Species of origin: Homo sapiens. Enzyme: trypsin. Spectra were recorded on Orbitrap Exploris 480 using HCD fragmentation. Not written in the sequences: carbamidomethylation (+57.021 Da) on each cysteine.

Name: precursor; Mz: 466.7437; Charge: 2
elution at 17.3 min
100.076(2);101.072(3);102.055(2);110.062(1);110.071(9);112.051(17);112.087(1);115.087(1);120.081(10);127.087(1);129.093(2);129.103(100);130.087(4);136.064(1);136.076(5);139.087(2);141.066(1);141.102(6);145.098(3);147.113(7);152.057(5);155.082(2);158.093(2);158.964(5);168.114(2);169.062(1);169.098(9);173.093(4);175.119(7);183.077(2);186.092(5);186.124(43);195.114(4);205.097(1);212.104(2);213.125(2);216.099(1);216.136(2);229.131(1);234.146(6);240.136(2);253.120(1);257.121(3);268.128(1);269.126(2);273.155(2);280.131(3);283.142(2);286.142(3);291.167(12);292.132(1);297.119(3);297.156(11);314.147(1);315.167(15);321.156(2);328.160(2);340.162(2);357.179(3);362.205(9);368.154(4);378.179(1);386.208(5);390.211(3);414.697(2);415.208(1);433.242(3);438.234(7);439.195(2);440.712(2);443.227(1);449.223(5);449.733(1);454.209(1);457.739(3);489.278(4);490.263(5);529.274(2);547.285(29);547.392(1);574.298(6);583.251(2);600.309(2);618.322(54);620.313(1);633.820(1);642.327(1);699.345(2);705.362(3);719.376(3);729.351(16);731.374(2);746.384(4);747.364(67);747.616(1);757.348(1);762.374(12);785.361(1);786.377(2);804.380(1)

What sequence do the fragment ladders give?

The precursor has m/z 466.7437 and charge 2+, which gives a neutral mass of 931.473 Da.

With water plus a proton (19.018) as the starting point, the y ladder from the C-terminus reads:
y1 147.113: +128.095 = K
y2 234.146: +87.033 = S
y3 291.167: +57.021 = G
y4 362.205: +71.038 = A
y5 433.242: +71.037 = A
y6 490.263: +57.021 = G
y7 547.285: +57.022 = G
y8 618.322: +71.037 = A
y9 747.364: +129.042 = E
MH+ exceeds the last y ion by 185.12, corresponding to a gap consistent with G + K

We read the b series from the N-terminus, starting from a proton (1.007):
b2 186.124: +185.117 = a gap consistent with G + K
b3 315.167: +129.043 = E
b4 386.208: +71.041 = A
b5 443.227: +57.019 = G
b 642.327: +199.100 = a gap consistent with A + Q
b 699.345: +57.018 = G
b 786.377: +87.032 = S
Final b -> MH+ less water: 128.09 = K

Combined: <185.117>EAGGAAGSK. These steps give only the mass of each gap.

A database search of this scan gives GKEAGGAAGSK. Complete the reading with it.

185.117: GK, 185.116 by calculation
Its calculated mass is 931.472 Da, and the precursor gives 931.473.

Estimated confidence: 99%
Peak labels:
ion	m/z
y1	147.113
y2	234.146
y3	291.167
y4	362.205
y5	433.242
y6	490.263
y7	547.285
y8	618.322
y9	747.364
y10++	438.234
b2	186.124
b3	315.167
b4	386.208
b5	443.227
b8	642.327
b9	699.345
b10	786.377
y1-H2O	129.103
y1-NH3	130.087
y2-H2O	216.136
y3-H2O	273.155
y7-H2O	529.274
y8-H2O	600.309
y9-H2O	729.351
b2-H2O	168.114
b2-NH3	169.098
b3-H2O	297.156
precursor-H2O++	457.739
int AGS	216.099
imm E	102.055